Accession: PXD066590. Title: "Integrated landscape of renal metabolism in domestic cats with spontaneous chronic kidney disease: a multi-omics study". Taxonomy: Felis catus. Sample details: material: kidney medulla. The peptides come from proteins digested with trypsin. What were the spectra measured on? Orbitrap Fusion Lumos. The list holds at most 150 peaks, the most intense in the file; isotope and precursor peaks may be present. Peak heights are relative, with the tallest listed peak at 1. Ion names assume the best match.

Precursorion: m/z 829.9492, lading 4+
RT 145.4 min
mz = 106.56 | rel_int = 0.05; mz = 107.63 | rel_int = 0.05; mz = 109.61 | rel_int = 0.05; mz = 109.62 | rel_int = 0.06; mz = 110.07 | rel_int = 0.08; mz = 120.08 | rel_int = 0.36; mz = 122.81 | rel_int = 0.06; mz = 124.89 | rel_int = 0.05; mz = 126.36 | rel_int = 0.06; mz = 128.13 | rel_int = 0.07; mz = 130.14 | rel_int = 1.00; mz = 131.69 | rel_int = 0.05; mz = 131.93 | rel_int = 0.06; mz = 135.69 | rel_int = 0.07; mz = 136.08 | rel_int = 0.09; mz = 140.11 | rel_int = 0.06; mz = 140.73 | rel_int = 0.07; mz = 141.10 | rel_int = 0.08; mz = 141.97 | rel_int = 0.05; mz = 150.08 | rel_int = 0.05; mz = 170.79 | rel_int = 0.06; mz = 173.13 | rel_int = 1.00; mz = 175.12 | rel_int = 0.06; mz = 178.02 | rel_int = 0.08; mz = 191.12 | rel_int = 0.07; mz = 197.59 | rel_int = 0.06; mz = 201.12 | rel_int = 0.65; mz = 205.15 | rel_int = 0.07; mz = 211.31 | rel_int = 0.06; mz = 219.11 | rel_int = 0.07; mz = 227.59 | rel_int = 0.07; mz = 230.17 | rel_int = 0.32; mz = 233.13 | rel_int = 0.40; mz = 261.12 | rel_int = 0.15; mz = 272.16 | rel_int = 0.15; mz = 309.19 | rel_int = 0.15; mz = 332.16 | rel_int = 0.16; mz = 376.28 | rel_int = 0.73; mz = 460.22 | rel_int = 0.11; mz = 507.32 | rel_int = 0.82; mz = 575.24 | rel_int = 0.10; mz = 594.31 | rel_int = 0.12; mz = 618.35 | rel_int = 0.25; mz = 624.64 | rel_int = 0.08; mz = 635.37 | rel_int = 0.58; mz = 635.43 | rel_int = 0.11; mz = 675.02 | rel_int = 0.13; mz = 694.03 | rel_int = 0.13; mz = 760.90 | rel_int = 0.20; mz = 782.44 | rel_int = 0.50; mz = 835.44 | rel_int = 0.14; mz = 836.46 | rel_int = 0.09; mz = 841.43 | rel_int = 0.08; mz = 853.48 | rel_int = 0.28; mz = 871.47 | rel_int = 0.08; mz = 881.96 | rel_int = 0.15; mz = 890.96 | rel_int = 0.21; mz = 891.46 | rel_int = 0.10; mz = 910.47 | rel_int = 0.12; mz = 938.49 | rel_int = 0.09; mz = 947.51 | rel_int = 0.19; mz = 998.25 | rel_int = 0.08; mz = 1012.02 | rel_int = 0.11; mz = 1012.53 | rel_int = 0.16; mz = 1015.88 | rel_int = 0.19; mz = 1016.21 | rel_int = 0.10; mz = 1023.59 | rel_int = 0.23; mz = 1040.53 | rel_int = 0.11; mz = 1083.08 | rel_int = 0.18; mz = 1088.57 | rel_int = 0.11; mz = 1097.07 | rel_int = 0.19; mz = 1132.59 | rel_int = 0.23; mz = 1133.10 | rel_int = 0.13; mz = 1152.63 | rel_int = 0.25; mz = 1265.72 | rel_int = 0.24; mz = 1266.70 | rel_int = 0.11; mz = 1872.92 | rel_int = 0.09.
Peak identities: {"110.07": "imm. H", "120.08": "imm. F", "128.13": "reporter", "130.14": "reporter", "136.08": "imm. Y", "173.13": "a2", "191.12": "internal-AF-CO", "201.12": "b2", "219.11": "internal-AF", "230.17": "tag ion", "233.13": "internal-PY-CO", "261.12": "internal-PY", "272.16": "b3", "332.16": "internal-APY", "376.28": "y1", "460.22": "internal-PYAQ", "507.32": "y2", "575.24": "internal-PYAQD", "618.35": "y3-NH3", "635.37": "y3", "782.44": "y4", "836.46": "y5-NH3", "853.48": "y5", "1015.88": "y22^3", "1016.21": "y22^3 iso1", "1023.59": "y7", "1083.08": "b17^2", "1152.63": "y8", "1265.72": "y9"}
Candidate peptides:
  SLAPYAQDVQEK[+229.1629]LNHQLEGLAFQMK[+229.1629] (90%)
Mods: a TMT 6/10/11-plex tag on K12 and a TMT 6/10/11-plex tag on K25 | Formula: C143[13C]8H240N36[15N]2O43S | Explained intensity: 66% | Bonds covered: 10 of 24 | Measured neutral mass: 3315.768 Da | Residues the ladder does not order: S1-L2, P4-Q16, G19-L20